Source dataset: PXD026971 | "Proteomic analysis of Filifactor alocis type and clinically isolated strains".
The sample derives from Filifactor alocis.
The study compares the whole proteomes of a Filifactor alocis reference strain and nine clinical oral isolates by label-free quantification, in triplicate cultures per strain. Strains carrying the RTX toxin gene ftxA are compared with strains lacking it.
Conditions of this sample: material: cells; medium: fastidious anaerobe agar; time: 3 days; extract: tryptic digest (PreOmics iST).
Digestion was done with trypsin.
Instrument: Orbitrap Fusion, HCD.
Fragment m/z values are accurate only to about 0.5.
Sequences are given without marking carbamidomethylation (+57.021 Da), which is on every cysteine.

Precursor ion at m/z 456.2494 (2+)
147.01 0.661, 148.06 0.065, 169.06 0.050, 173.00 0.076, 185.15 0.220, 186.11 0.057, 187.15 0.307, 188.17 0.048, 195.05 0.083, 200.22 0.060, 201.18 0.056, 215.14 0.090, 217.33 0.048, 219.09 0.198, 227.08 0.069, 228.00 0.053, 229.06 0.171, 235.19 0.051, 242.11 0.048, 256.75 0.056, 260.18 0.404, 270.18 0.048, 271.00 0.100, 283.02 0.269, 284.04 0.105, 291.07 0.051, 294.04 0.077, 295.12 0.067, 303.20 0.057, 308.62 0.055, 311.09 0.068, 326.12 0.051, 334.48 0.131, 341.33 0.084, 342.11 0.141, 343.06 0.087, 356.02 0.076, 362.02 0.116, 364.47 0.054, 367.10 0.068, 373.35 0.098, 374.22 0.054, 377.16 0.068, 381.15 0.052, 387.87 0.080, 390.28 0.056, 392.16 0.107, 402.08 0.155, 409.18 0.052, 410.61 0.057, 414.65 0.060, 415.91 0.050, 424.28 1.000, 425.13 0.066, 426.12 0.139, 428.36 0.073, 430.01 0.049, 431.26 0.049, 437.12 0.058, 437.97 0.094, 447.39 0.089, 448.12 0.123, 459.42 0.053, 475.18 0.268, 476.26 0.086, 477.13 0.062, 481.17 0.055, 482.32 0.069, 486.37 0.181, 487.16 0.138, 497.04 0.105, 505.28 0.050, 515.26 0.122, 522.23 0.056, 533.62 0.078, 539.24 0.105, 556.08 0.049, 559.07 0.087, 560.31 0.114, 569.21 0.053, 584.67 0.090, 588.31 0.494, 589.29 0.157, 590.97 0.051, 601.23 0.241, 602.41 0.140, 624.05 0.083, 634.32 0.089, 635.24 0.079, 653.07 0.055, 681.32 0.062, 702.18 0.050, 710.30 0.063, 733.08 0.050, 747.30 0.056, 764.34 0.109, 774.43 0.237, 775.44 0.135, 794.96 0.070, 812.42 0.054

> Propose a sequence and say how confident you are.
* M(ox)YDLIIK - secure

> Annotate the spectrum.
147.01 -> y1, 260.18 -> y2, 373.35 -> y3, 486.37 -> y4, 764.34 -> y6, 311.09 -> b2, 426.12 -> b3, 539.24 -> b4, 634.32 -> b5-H2O, 283.02 -> a2, 447.39 -> precursor-H2O(2+)